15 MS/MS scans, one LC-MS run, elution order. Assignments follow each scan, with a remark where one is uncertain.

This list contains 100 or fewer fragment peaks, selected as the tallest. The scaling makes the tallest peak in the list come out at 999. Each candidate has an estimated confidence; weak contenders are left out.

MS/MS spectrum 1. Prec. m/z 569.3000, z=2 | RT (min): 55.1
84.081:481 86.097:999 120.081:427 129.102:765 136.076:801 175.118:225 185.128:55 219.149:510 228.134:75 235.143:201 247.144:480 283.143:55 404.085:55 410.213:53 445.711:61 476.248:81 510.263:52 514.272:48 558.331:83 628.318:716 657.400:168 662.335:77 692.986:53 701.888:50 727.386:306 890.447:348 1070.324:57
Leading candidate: VFYVGGPNQR via the M+1 peak, probability 99%
Molecular formula: C52H77N15O14
Matched intensity: 54%
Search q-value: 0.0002
Source protein: 3-hydroxyanthranilate 3,4-dioxygenase (haao-1, Q19341)
Residues: 36-45
Peak assignments:
m/z 120.081: imm(F)
m/z 136.076: imm(Y)
m/z 175.118: y1
m/z 219.149: a2
m/z 247.144: b2
m/z 410.213: b3
m/z 514.272: y4
m/z 628.318: y6
m/z 727.386: y7
m/z 890.447: y8

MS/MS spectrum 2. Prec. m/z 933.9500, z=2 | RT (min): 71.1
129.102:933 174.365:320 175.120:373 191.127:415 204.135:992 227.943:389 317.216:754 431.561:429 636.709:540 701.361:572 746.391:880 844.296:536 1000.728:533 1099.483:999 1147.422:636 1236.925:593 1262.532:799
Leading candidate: KFSIQYGSGSC(+57.02)NGYLGK via the M+1 peak, probability 90%
Molecular formula: C82H124N22O26S
Matched intensity: 42%
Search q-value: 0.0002
Source protein: Aspartic protease 1 (asp-1, G5EEI4)
Residues: 131-147
Peak assignments:
m/z 129.102: y1-H2O
m/z 204.135: y2
m/z 317.216: y3
m/z 1099.483: y11
m/z 1262.532: y12

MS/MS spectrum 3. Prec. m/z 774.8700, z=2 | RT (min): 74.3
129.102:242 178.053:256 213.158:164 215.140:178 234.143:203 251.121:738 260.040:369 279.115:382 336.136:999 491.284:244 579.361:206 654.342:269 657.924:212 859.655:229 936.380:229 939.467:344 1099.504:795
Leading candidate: MFGIC(+57.02)GEVYKESK via the M+1 peak, probability 99%
Molecular formula: C68H106N16O21S2
Matched intensity: 70%
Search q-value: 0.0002
Peak assignments:
m/z 129.102: y1-H2O
m/z 234.143: y2
m/z 251.121: a2
m/z 279.115: b2
m/z 336.136: b3
m/z 491.284: y4
m/z 654.342: y5
m/z 939.467: y8
m/z 1099.504: y9

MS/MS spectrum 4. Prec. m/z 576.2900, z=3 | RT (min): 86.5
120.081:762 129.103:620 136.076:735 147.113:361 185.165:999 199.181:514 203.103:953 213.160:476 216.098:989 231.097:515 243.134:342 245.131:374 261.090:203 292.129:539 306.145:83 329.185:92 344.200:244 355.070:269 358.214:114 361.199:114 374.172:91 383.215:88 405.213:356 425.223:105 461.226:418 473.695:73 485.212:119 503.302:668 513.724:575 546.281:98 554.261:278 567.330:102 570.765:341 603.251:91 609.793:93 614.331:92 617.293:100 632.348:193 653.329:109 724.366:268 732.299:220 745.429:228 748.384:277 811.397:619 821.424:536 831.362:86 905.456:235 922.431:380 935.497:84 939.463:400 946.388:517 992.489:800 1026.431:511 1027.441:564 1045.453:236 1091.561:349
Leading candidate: TESGFIVSC(+57.02)IEPMKK via the M+1 peak, probability 99%
Molecular formula: C75H124N18O24S2
Matched intensity: 36%
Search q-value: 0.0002
Source protein: DUF3598 domain-containing protein (C05D2.8, O45136)
Residues: 163-177
Peak assignments:
m/z 120.081: imm(F)
m/z 129.103: y1-H2O
m/z 147.113: y1
m/z 203.103: a2
m/z 231.097: b2
m/z 292.129: internal SGF
m/z 405.213: internal SGFI
m/z 503.302: y4
m/z 546.281: y9++
m/z 614.331: y5-H2O
m/z 617.293: b6-H2O
m/z 632.348: y5
m/z 745.429: y6
m/z 748.384: y13++
m/z 905.456: y7
m/z 992.489: y8
m/z 1091.561: y9

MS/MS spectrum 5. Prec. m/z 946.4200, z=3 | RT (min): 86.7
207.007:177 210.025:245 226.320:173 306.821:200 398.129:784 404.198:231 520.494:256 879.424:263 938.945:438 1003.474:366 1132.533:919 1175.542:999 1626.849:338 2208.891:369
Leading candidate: EGGDGASGAEEGTAQALLDSKGDEAMANGK via the M+1 peak, probability 55%; something unlisted, probability 45%
Peak assignments:
m/z 398.129: b5-H2O
m/z 938.945: y19++
m/z 1003.474: y20++
m/z 1175.542: y24++

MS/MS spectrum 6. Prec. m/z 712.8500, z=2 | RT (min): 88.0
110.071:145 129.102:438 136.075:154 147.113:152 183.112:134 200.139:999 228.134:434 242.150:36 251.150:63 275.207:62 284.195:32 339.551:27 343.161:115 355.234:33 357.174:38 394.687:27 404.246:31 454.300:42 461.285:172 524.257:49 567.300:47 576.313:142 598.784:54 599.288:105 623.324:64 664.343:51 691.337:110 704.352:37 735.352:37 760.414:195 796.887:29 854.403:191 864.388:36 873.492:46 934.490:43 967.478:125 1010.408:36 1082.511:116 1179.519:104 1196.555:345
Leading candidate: NLNDLYDDWKK via the M+1 peak, probability 99%
Molecular formula: C64H94N16O21
Matched intensity: 75%
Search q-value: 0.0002
Source protein: Neuropeptide-Like Protein (spig-20, Q95YC6)
Residues: 61-71
Peak assignments:
m/z 129.102: y1-H2O
m/z 136.075: imm(Y)
m/z 147.113: y1
m/z 200.139: a2
m/z 228.134: b2
m/z 275.207: y2
m/z 343.161: internal LND
m/z 461.285: y3
m/z 576.313: y4
m/z 598.784: y9++
m/z 599.288: y9++ isotope
m/z 691.337: y5
m/z 854.403: y6
m/z 967.478: y7
m/z 1082.511: y8
m/z 1179.519: y9-NH3
m/z 1196.555: y9

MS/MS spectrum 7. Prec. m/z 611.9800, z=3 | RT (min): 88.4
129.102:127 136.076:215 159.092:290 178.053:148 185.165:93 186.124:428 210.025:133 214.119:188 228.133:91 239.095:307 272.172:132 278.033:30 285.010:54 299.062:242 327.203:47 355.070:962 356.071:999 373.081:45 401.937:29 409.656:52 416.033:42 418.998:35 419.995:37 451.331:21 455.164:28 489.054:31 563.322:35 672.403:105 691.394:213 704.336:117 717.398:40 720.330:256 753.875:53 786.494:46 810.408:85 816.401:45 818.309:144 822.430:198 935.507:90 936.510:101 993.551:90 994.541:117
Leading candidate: NVLVDNNELMGAYKPR via the M+1 peak, probability 99%
Molecular formula: C79H129N23O25S
Matched intensity: 29%
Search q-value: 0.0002
Source protein: U5 small nuclear ribonucleoprotein 200 kDa helicase (snrp-200, Q9U2G0)
Residues: 85-100
Peak assignments:
m/z 136.076: imm(Y)
m/z 186.124: a2
m/z 214.119: b2
m/z 272.172: y2
m/z 327.203: b3
m/z 563.322: y4
m/z 691.394: y6
m/z 704.336: y12++
m/z 753.875: y13++
m/z 810.408: y14++
m/z 822.430: y7
m/z 935.507: y8
m/z 936.510: y8 isotope

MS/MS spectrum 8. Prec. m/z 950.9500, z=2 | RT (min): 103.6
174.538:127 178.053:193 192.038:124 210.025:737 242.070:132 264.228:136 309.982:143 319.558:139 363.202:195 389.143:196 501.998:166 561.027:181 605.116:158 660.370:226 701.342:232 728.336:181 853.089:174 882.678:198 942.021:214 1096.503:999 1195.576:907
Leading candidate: EYNANIVFC(+57.02)EPTVTSR via the M+1 peak, probability 80%; EYNAN(+0.98)IVFC(+57.02)EPTVTSR, probability 5%
Source protein: Serine racemase (serr-1, Q93968)
Residues: 116-131
Peak assignments (top candidate):
m/z 363.202: y3
m/z 389.143: b3-H2O
m/z 660.370: y6
m/z 1096.503: y9
m/z 1195.576: y10

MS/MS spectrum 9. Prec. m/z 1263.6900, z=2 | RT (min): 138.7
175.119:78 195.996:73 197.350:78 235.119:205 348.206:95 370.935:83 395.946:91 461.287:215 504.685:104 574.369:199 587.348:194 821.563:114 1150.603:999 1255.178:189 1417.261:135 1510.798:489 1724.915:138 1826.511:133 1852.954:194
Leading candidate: LLPHIVEN(+0.98)VGFVFTKEDLGEIR, probability 45%; LLPHIVENVGFVFTKEDLGEIR via the M+1 peak, probability 40%
Source protein: Large ribosomal subunit protein uL10 (rplp-0, Q93572)
Residues: 78-99
Peak assignments (top candidate):
m/z 175.119: y1
m/z 235.119: internal PH
m/z 348.206: internal LPH
m/z 461.287: b4
m/z 574.369: b5
m/z 587.348: y5
m/z 1150.603: y20++
m/z 1255.178: parent-NH3++
m/z 1510.798: y13
m/z 1724.915: y15

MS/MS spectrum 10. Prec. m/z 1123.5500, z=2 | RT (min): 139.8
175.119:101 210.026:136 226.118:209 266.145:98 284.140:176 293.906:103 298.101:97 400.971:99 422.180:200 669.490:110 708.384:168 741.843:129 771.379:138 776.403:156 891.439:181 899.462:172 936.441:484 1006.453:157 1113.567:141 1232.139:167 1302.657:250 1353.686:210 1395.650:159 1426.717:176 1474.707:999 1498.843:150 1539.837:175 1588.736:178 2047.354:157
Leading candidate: LPYPWNPNGSIDDVAAIC(+57.02)SR via the M+1 peak, probability 90%
Molecular formula: C99H149N27O31S
Matched intensity: 49%
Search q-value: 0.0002
Source protein: Probable phosphoribosylformylglycinamidine synthase (pfas-1, Q19311)
Residues: 1251-1270
Peak assignments:
m/z 175.119: y1
m/z 284.140: internal PW
m/z 422.180: y3
m/z 771.379: b6
m/z 776.403: y7
m/z 891.439: y8
m/z 936.441: y17++
m/z 1006.453: y9
m/z 1474.707: y14
m/z 1588.736: y15

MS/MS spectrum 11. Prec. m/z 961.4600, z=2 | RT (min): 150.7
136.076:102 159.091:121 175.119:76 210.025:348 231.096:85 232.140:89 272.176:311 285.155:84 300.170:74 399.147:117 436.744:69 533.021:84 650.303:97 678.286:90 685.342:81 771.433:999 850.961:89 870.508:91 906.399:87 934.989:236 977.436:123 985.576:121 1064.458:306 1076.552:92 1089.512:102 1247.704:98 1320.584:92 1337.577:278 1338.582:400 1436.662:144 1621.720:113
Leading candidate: WIGQVC(+57.02)LSALDDAMEGR via the M+1 peak, probability 99%
Molecular formula: C81H129N23O27S2
Matched intensity: 44%
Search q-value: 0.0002
Source protein: Protein argonaute-1 (alg-2, O16720)
Residues: 173-189
Peak assignments:
m/z 159.091: imm(W)
m/z 175.119: y1
m/z 232.140: y2
m/z 272.176: a2
m/z 285.155: internal GQV
m/z 300.170: b2
m/z 678.286: y6
m/z 906.399: y8
m/z 977.436: y9
m/z 1064.458: y10
m/z 1337.577: y12
m/z 1338.582: y12 isotope
m/z 1436.662: y13
m/z 1621.720: y15

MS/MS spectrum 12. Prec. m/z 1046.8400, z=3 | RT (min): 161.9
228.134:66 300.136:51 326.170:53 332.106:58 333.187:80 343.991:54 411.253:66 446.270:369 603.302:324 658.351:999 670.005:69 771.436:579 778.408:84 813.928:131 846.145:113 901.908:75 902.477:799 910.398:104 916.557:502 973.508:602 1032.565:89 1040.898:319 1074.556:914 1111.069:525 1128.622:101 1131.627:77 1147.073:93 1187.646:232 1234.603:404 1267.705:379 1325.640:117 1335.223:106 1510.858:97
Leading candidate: LNSGTTGFYRVEYSDEMLTAMLPDIASR via the M+1 peak, probability 90%
Molecular formula: C136H213N35O46S2
Matched intensity: 58%
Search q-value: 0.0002
Source protein: Puromycin-sensitive aminopeptidase (pam-1, Q4TT88)
Residues: 605-632
Peak assignments:
m/z 228.134: b2
m/z 326.170: internal LPD
m/z 332.106: internal SDE
m/z 333.187: y3
m/z 446.270: y4
m/z 658.351: y6
m/z 771.436: y7
m/z 901.908: b16-NH3++
m/z 902.477: y8
m/z 910.398: b16++
m/z 973.508: y9
m/z 1074.556: y10
m/z 1187.646: y11
m/z 1325.640: b12

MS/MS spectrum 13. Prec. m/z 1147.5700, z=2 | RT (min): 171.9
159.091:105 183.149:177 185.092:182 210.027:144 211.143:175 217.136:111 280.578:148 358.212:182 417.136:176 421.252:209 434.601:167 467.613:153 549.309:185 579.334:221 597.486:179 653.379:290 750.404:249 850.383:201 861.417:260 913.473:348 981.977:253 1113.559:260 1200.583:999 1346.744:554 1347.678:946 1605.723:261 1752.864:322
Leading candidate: MISPIFEQFSAEYGNATFLK via the M+1 peak, probability 50%; MISPIFEQ(+0.98)FSAEYGNATFLK, probability 40%
Source protein: Peptide-N(4)-(N-acetyl-beta-glucosaminyl)asparagine amidase (png-1, Q9TW67)
Residues: 39-58
Peak assignments (top candidate):
m/z 217.136: a2
m/z 358.212: internal PIF
m/z 750.404: y7
m/z 913.473: y8
m/z 1113.559: y10
m/z 1200.583: y11
m/z 1347.678: y12

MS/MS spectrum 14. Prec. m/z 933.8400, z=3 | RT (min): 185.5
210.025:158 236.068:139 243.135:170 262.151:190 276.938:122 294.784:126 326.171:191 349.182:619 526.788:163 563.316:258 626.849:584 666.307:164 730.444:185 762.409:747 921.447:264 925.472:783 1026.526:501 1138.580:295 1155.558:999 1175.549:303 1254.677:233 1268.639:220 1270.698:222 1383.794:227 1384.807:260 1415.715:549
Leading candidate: KLVAGGGAVETSLSLFLETYAQTLSSR via the M+1 peak, probability 90%
Molecular formula: C124H204N32O41
Matched intensity: 75%
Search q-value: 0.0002
Source protein: T-complex protein 1 subunit alpha (cct-1, P41988)
Residues: 410-436
Peak assignments:
m/z 243.135: internal LE
m/z 262.151: y2
m/z 349.182: y3
m/z 526.788: b12-H2O++
m/z 563.316: y5
m/z 626.849: b14-H2O++
m/z 762.409: y7
m/z 925.472: y8
m/z 1026.526: y9
m/z 1155.558: y10
m/z 1268.639: y11
m/z 1270.698: b14
m/z 1383.794: b15
m/z 1384.807: b15 isotope
m/z 1415.715: y12

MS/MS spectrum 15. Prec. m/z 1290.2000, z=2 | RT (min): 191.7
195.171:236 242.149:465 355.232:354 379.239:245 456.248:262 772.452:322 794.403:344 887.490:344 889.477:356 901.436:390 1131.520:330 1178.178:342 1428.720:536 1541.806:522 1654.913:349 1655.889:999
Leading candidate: IQILNDN(+0.98)IILTTSGFYGDVLQLK, probability 35%; IQILN(+0.98)DNIILTTSGFYGDVLQLK, probability 30%; IQILNDNIILTTSGFYGDVLQLK via the M+1 peak, probability 25%
Source protein: Proteasome subunit beta type-1 (pbs-6, P34286)
Residues: 86-108
Peak assignments (top candidate):
m/z 242.149: b2
m/z 355.232: b3
m/z 772.452: y7
m/z 794.403: b7-H2O
m/z 1428.720: y13
m/z 1541.806: y14
m/z 1654.913: y15

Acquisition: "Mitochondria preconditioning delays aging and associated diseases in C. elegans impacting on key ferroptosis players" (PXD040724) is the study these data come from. The sample was sourced from Caenorhabditis elegans. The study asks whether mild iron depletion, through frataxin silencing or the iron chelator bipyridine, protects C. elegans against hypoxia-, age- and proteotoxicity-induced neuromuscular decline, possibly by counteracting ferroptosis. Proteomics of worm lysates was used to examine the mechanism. Experimental condition: material: whole worms; extract: tryptic digest of worm lysate. Peptides were generated by digestion with trypsin. MS/MS acquired on Q Exactive.